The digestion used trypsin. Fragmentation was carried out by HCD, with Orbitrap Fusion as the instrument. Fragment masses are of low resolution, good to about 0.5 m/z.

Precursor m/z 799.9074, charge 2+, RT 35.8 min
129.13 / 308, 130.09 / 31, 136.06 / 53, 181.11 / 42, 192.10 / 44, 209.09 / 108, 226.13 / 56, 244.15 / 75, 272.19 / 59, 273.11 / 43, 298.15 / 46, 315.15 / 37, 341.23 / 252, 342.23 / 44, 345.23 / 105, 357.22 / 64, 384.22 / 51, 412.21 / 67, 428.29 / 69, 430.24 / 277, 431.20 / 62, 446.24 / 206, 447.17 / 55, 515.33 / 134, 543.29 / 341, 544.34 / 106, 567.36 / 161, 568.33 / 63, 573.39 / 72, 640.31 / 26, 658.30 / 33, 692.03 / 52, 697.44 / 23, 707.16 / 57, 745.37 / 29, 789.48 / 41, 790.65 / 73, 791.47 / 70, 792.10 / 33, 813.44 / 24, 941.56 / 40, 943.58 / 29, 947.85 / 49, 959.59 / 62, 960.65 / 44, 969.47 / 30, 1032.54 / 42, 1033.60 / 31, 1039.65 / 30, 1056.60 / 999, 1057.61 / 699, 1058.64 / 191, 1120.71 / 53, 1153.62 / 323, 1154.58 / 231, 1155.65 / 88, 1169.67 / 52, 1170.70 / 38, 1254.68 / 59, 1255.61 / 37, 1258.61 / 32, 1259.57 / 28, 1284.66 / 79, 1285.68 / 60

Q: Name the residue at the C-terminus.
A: Residue: lysine (K).

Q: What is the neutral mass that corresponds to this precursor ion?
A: Subtract 1.00728 from the m/z and multiply the result by 2: 1597.800 Da.

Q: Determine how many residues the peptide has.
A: Its length is 15 residues.

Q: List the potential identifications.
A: TDKTPDGFAVPEPPK (near certain)

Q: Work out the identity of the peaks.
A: y10 1056.60; y10 isotope 1057.61; b5 543.29; y11 1153.62; y1-H2O 129.13; y3 341.23; y11 isotope 1154.58; b4 446.24; y5 567.36; a5 515.33; b5 isotope 544.34; b3 345.23; y2 244.15; b4-H2O 428.29; y5 isotope 568.33; y12 1254.68; y2-H2O 226.13; b4 isotope 447.17; y13^2+ 692.03; b10 1032.54; y9 941.56; y12 isotope 1255.61; b6 658.30; b12 1258.61; b10 isotope 1033.60; b12 isotope 1259.57; b6-H2O 640.31; b7-H2O 697.44

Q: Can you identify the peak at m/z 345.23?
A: The ion b3 accounts for m/z 345.23: the first 3 residues (TDK), charge 1+.

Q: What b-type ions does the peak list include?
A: b3, b4, b5, b6, b10 and b12.

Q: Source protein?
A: ATP-dependent RNA helicase DDX42 (Ddx42, Q810A7), residues 907 to 921.

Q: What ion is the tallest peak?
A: You are looking at y10 at m/z 1056.60, which corresponds to the last 10 residues (DGFAVPEPPK), charge 1+.